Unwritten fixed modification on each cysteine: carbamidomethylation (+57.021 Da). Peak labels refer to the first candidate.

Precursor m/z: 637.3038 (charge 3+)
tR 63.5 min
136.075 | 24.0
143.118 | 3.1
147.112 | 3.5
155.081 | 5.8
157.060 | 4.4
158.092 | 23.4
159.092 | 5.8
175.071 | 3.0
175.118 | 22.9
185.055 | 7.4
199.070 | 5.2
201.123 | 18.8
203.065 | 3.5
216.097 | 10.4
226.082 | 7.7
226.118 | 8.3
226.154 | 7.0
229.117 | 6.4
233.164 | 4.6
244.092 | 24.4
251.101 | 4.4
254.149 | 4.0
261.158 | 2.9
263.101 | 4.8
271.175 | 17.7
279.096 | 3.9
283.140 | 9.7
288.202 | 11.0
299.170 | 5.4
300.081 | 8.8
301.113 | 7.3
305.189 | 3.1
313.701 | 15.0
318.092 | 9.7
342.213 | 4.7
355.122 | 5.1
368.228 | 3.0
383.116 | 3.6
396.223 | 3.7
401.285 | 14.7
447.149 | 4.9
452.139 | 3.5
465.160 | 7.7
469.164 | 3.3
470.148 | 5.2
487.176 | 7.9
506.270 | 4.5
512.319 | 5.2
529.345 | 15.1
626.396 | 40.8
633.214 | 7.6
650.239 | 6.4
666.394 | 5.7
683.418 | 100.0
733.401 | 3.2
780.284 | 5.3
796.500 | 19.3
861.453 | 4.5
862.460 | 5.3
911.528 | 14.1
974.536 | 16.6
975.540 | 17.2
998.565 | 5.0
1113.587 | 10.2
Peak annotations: 175.118 y1 +R, 288.202 y2 +L, 401.285 y3 +I, 529.345 y4 +Q, 626.396 y5 +P, 313.701 y5^2, 683.418 y6 +G, 342.213 y6^2, 796.500 y7 +I, 911.528 y8 +D, 998.565 y9 +S, 1113.587 y10 +N[Deamidated], 244.092 b2 +NE, 301.113 b3 +G, 487.176 b5 +AD, 650.239 b6 +Y, 158.092 y1-NH3, 271.175 y2-NH3, 512.319 y4-NH3, 305.189 y5-NH3^2, 666.394 y6-NH3, 226.082 b2-H2O, 355.122 b4-NH3, 469.164 b5-H2O, 470.148 b5-NH3, 633.214 b6-NH3, 780.284 b7-NH3, 216.097 a2, 155.081 internal GP, 175.071 internal N[Deamidated]S-CO, 185.055 internal N[Deamidated]S-H2O, 201.123 internal DI-CO, 203.065 internal N[Deamidated]S, 226.118 internal PQ, 229.117 internal DI, 251.101 internal DY-CO, 263.101 internal FN[Deamidated], 279.096 internal DY, 283.140 internal GPQ, 300.081 internal N[Deamidated]SD-H2O, 318.092 internal N[Deamidated]SD, 396.223 internal IGPQ, 465.160 internal FN[Deamidated]SD, 136.075 immonium Y
Proposed peptides:
1. NEGADYFN[Deamidated]SDIGPQILR: 0.99
Share of listed intensity explained: 83%
Cleavages seen: 14 of 16
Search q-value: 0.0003
Source protein: Ribulose bisphosphate carboxylase large chain (rbcL, Q9TK52)

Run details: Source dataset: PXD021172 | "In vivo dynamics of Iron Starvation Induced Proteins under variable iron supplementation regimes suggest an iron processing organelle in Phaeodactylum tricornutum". The sample comes from Phaeodactylum tricornutum. The study follows the in vivo localisation of fluorescently tagged iron starvation induced proteins in the diatom Phaeodactylum tricornutum under different iron sources and iron status. A global proteomic analysis compared iron-deficient cells with iron-deficient cells exposed to the siderophore-analogue gallium-desferrichrome (Ga(III)-DFCH) to identify cellular responses to siderophores. Conditions of this sample: material: cells. Peptides were generated by digestion with trypsin. Data acquired on Q Exactive Plus.